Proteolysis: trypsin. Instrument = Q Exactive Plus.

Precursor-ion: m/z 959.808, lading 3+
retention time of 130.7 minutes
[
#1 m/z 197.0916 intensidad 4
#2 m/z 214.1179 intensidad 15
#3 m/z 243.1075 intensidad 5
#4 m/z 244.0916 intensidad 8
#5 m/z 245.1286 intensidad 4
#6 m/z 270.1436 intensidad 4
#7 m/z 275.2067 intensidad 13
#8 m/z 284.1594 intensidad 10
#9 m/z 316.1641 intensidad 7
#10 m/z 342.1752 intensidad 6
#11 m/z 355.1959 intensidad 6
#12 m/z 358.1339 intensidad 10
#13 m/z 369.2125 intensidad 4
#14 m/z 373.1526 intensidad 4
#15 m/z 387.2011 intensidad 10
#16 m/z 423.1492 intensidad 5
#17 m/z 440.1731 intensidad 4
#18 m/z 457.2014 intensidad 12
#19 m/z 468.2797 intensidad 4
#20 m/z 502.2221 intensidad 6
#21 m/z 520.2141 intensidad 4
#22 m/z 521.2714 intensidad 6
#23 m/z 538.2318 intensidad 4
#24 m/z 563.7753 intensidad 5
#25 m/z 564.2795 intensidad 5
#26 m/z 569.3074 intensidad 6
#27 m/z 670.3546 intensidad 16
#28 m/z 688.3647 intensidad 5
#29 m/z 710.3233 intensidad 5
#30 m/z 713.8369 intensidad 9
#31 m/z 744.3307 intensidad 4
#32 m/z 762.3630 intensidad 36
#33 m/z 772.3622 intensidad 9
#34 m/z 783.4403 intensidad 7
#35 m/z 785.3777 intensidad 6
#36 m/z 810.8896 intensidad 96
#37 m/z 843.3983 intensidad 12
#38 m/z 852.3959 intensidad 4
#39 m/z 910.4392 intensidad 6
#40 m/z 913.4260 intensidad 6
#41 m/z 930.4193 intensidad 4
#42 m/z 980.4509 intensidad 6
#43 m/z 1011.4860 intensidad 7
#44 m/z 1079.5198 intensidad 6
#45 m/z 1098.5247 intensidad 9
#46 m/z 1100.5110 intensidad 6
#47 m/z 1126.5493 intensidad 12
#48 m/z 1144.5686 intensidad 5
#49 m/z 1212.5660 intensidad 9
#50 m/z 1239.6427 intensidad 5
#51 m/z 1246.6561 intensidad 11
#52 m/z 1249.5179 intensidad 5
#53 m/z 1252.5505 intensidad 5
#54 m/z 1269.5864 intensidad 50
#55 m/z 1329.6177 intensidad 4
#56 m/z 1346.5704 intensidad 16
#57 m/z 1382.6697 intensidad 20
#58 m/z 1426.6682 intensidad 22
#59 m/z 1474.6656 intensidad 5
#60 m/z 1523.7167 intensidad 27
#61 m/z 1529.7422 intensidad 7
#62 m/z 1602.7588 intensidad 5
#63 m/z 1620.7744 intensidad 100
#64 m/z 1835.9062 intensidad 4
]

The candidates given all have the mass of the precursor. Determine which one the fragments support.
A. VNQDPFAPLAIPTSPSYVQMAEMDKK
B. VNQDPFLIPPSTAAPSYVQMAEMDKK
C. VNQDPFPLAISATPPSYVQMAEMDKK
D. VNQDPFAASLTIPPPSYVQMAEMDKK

Candidate D. A count of matched b and y ions gives 12 for A, 11 for B, 13 for C and 19 for D.

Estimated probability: 99%
Fragment assignments:
| m/z | ion |
|---|---|
| 275.21 | y2+ |
| 521.27 | y4+ |
| 852.40 | y7+ |
| 980.45 | y8+ |
| 1079.52 | y9+ |
| 1329.62 | y11+ |
| 1426.67 | y12+ |
| 713.84 | y12++ |
| 1523.72 | y13+ |
| 762.36 | y13++ |
| 1620.77 | y14+ |
| 810.89 | y14++ |
| 214.12 | b2+ |
| 342.18 | b3+ |
| 457.20 | b4+ |
| 772.36 | b7+ |
| 843.40 | b8+ |
| 930.42 | b9+ |
| 1144.57 | b11+ |
| 1602.76 | y14-H2O+ |
| 197.09 | b2-NH3+ |
| 440.17 | b4-NH3+ |
| 1126.55 | b11-H2O+ |
| 1239.64 | b12-H2O+ |
| 243.11 | internal NQ |
| 244.09 | internal QD |
| 245.13 | internal PF |
| 316.16 | internal PFA |
| 358.13 | internal NQD |
| 387.20 | internal PFAA |